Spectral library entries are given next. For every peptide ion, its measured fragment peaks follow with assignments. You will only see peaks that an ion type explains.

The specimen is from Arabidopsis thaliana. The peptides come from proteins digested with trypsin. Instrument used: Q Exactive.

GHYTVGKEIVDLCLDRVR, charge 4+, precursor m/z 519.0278
mz 437.747 intens 651 y7++
mz 459.193 intens 95 b4+
mz 495.262 intens 406 y8++
mz 510.271 intens 72 b14+++
mz 514.779 intens 119 prec-NH3++++
mz 544.793 intens 981 y9++
mz 572.655 intens 154 y15+++
mz 601.340 intens 882 y10++
mz 615.294 intens 156 b6+
mz 627.005 intens 183 y16+++
mz 641.367 intens 61 y5-NH3+
mz 656.852 intens 203 b12++
mz 665.864 intens 1000 y11++
mz 744.384 intens 160 y6-NH3+
mz 758.417 intens 573 y13++
mz 807.956 intens 265 y14++
mz 972.504 intens 138 y8-NH3+
Probability: 0.99

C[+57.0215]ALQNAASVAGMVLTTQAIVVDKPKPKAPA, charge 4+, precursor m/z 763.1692
mz 345.153 intens 99 b3+
mz 473.212 intens 98 b4+
mz 483.298 intens 113 y5+
mz 658.299 intens 184 b6+
mz 708.442 intens 181 y7+
mz 729.340 intens 123 b7+
mz 731.448 intens 153 y14++
mz 781.970 intens 259 y15++
mz 798.355 intens 445 b8-H2O+
mz 816.361 intens 290 b8+
mz 832.488 intens 880 y16++
mz 836.531 intens 236 y8+
mz 889.031 intens 1000 y17++
mz 897.431 intens 170 b9-H2O+
mz 938.573 intens 548 y18++
mz 951.559 intens 154 y9+
mz 969.450 intens 68 b10-NH3+
mz 1025.485 intens 85 b11-H2O+
mz 1032.597 intens 705 y20++
mz 1043.497 intens 473 b11+
mz 1050.651 intens 385 y10+
mz 1068.119 intens 538 y21++
mz 1149.717 intens 713 y11+
mz 1262.776 intens 263 y12+
mz 1333.816 intens 468 y13+
mz 1461.885 intens 159 y14+
Probability: 0.99